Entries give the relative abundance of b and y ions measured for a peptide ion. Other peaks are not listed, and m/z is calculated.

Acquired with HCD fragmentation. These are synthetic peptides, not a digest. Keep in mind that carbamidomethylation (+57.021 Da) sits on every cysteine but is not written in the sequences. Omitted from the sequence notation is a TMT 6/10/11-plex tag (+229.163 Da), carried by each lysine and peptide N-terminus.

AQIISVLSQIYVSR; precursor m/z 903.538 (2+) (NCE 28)
175.1190 340 y1+
262.1510 130 y2+
301.2073 779 b1+
361.2194 70 y3+
429.2659 759 b2+
524.2827 220 y4+
542.3500 999 b3+
637.3668 70 y5+
655.4340 769 b4+
742.4661 300 b5+
765.4254 130 y6+
841.5345 410 b6+
852.4574 340 y7+
954.6185 320 b7+
965.5414 380 y8+
1041.6505 90 b8+
1151.6418 539 y10+
1264.7260 420 y11+
1282.7932 110 b10+
1377.8101 270 y12+

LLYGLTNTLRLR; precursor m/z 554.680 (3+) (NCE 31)
175.1190 599 y1+
222.6557 20 y3++
279.1977 50 y4++
288.2030 120 y2+
329.7216 70 y5++
343.2543 250 b1+
386.7430 60 y6++
437.2669 180 y7++
444.3041 40 y3+
456.3383 310 b2+
522.3196 110 y9++
557.3882 60 y4+
603.8513 220 y10++
619.4017 180 b3+
660.3933 490 y11++
676.4232 999 b4+
687.9189 569 b10++
744.4610 440 b11++
772.4788 100 y6+
789.5072 579 b5+
873.5265 110 y7+
890.5549 140 b6+
1004.5978 60 b7+
1043.6320 20 y9+
1105.6455 30 b8+
1206.6953 20 y10+
1218.7295 20 b9+

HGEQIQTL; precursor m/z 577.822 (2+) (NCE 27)
132.1019 90 y1+
233.1496 410 y2+
341.1795 549 b4++
361.2082 130 y3+
367.2291 70 b1+
397.7216 400 b5++
461.7508 999 b6++
512.2747 470 b7++
553.2932 120 b3+
681.3517 480 b4+
794.4358 739 b5+
922.4944 380 b6+

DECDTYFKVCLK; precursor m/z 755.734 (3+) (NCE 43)
345.1971 999 b1+
376.2757 999 y1+
474.2397 380 b2+
489.3598 320 y2+
553.3620 70 y5++
626.8962 80 y6++
634.2704 120 b3+
649.3904 480 y3+
708.4279 30 y7++
748.4589 310 y4+
749.2974 909 b4+
758.9517 90 y8++
759.3710 170 b8++
808.9052 40 b9++
850.3450 330 b5+
888.9205 20 b10++
961.0018 20 y11++
1013.4083 230 b6+
1105.7168 30 y5+
1160.4768 140 b7+
1252.7852 30 y6+

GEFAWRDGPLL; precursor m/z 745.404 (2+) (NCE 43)
132.1019 20 y1+
245.1860 60 y2+
287.1917 200 b1+
342.2387 110 y3+
399.2602 20 y4+
416.2343 509 b2+
488.7637 130 b6++
546.2772 330 b7++
563.3027 500 b3+
574.7880 50 b8++
623.3143 60 b9++
634.3398 999 b4+
670.3882 70 y6+
679.8564 40 b10++
820.4191 200 b5+
856.4676 60 y7+
927.5047 80 y8+
976.5202 20 b6+
1091.5471 20 b7+
1148.5686 20 b8+
1203.6157 50 y10+

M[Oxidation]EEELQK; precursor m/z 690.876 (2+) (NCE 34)
376.2757 999 y1+
377.2056 340 b1+
504.3343 549 y2+
506.2482 150 b2+
617.4184 619 y3+
635.2908 120 b3+
746.4610 440 y4+
764.3334 220 b4+
875.5035 280 y5+
877.4175 120 b5+
1004.5461 360 y6+

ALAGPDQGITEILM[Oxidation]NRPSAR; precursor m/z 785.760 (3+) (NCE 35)
175.1190 549 y1+
246.1561 80 y2+
293.6746 60 y5++
301.2073 749 b1+
350.6961 150 y6++
414.2914 659 b2+
430.2408 579 y4+
485.3285 689 b3+
537.2979 50 y9++
542.3500 629 b4+
586.3420 50 y5+
700.3849 90 y6+
754.4297 999 b6+
801.4250 190 y14++
882.4882 220 b7+
935.9756 90 y17++
939.5097 979 b8+
963.5195 60 b16++
971.4942 70 y18++
1028.0363 70 y19++
1052.5938 190 b9+
1091.0804 90 b19++
1153.6415 70 b10+
1282.6841 220 b11+
1395.7681 80 b12+
1416.7628 60 y12+

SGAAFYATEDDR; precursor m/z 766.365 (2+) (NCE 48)
175.1190 999 y1+
290.1459 799 y2+
317.2022 170 b1+
374.2237 230 b2+
405.1729 80 y3+
445.2608 420 b3+
516.2979 490 b4+
534.2155 20 y4+
635.2631 10 y5+
663.3663 220 b5+
706.3002 20 y6+
826.4297 40 b6+
897.4668 10 b7+

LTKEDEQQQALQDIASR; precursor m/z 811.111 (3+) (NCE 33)
175.1190 187 y1+
333.1881 125 y3+
343.2543 125 b1+
446.2722 624 y4+
465.8049 125 b4++
523.3184 999 b5++
561.2991 125 y5+
587.8396 250 b6++
651.8689 312 b7++
689.3577 125 y6+
715.8982 375 b8++
779.9275 500 b9++
802.4418 187 y7+
815.4460 437 b10++
871.9881 187 b11++
873.4789 312 y8+
936.0174 62 b12++
993.5308 437 b13++
994.5159 187 y15++
1001.5374 125 y9+
1045.0398 125 y16++
1129.1074 187 b16++
1129.5961 250 y10+
1257.6545 62 y11+
1386.6971 187 y12+

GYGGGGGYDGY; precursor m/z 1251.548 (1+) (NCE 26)
287.1917 30 b1+
450.2550 100 b2+
507.2765 60 b3+
564.2979 60 b4+
621.3194 50 b5+
678.3409 60 b6+
735.3623 80 b7+
802.3002 30 y9+
898.4257 130 b8+
965.3635 40 y10+
1013.4526 999 b9+
1070.4740 110 b10+